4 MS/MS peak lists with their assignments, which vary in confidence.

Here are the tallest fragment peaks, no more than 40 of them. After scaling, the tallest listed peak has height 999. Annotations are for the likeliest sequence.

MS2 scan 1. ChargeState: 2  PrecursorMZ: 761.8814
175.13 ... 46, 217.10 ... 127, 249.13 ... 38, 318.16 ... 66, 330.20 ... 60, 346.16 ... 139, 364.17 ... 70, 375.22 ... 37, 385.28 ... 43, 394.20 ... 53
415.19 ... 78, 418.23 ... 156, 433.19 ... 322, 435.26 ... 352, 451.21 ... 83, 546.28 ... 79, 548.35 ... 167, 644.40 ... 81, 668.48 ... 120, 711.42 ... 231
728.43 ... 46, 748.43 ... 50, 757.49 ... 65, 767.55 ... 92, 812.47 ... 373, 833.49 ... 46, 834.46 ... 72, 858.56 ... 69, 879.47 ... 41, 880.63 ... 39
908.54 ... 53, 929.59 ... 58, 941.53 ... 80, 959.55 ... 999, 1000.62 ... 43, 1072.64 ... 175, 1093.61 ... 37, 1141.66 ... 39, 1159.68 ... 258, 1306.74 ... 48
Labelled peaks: 175.13: y1, 435.26: y3, 548.35: y4, 812.47: y6, 959.55: y7, 1072.64: y8, 1159.68: y9, 1306.74: y10, 217.10: b2, 364.17: b3, 451.21: b4, 418.23: y3-NH3, 941.53: y7-H2O, 1141.66: y9-H2O, 346.16: b3-H2O, 433.19: b4-H2O, 546.28: b5-H2O, 711.42: y5 or b6
Possible sequences:
  DTFSIFTYIPYR	99%
Precursor error: -1.4 ppm
Residues whose order the peaks leave open: D1-T2, T7-Y8, P10-Y11

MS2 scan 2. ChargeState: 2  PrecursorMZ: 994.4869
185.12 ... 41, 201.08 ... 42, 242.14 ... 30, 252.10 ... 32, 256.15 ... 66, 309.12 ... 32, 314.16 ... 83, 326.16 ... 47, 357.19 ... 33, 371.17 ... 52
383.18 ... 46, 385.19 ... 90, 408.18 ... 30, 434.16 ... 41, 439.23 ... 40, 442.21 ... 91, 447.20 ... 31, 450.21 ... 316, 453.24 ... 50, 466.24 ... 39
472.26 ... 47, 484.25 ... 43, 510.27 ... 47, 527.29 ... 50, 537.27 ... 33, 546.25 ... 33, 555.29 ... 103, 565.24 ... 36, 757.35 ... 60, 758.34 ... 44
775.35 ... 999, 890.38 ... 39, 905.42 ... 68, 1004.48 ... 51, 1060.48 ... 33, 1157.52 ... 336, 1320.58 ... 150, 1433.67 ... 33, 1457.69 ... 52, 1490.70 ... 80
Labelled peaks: no assignments
Possible sequences: no confident match

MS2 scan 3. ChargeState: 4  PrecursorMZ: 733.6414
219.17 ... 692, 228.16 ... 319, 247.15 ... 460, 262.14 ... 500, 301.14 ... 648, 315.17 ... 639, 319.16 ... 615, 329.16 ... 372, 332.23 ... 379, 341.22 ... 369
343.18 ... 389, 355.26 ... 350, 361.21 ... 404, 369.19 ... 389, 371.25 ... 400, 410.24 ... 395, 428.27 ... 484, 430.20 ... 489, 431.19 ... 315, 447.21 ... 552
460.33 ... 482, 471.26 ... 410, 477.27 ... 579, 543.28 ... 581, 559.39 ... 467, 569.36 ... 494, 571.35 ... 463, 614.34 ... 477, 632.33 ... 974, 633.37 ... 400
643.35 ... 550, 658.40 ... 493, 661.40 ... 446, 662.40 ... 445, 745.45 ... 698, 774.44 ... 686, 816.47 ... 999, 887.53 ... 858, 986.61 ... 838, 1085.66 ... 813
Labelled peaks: 319.16: y2, 447.21: y3, 632.33: y5, 745.45: y6, 816.47: y7, 887.53: y8, 986.61: y9, 1085.66: y10, 247.15: b2, 361.21: b3, 774.44: b7, 301.14: y2-H2O, 614.34: y5-H2O, 343.18: b3-H2O, 219.17: a2, 633.37: y5 13C
Possible sequences:
  VFNADVQEAWQKFLAVVVAALGKQYH	90%
Precursor error: -2.7 ppm
Residues whose order the peaks leave open: V1-F2, A4-Q7, E8-V16, G22-K23, Y25-H26

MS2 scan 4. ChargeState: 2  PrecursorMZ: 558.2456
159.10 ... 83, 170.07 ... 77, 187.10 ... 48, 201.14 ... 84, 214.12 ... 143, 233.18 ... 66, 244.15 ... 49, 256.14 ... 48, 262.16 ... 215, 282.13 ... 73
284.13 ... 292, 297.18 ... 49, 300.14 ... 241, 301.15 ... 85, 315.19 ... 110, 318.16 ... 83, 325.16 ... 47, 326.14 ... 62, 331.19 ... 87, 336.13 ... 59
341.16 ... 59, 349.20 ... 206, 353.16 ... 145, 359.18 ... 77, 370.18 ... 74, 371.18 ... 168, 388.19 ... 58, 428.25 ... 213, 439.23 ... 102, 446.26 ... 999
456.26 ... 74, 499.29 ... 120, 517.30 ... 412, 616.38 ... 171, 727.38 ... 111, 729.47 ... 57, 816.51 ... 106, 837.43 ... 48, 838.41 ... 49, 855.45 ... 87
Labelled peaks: no assignments
Possible sequences: no reliable match

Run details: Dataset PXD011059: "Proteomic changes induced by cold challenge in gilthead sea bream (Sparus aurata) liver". The sample was obtained from Sparus aurata. The study examines how liver protein abundance in juvenile gilthead sea bream changes when water temperature drops, mimicking winter conditions. Fish in recirculating aquaculture tanks were cooled from 18 °C to 11 °C over 4 weeks, then held at 11 °C for 4 more weeks. Livers were sampled at the start (t0), end of cooling (t1) and end of cold maintenance (t2), pooled in three pools of three fish per time point, and analysed by label-free shotgun proteomics with two technical replicates. The digesting enzyme was trypsin. The mass spectrometer was Q-Tof Ultima. Fragment masses are of low resolution, good to about 0.5 m/z.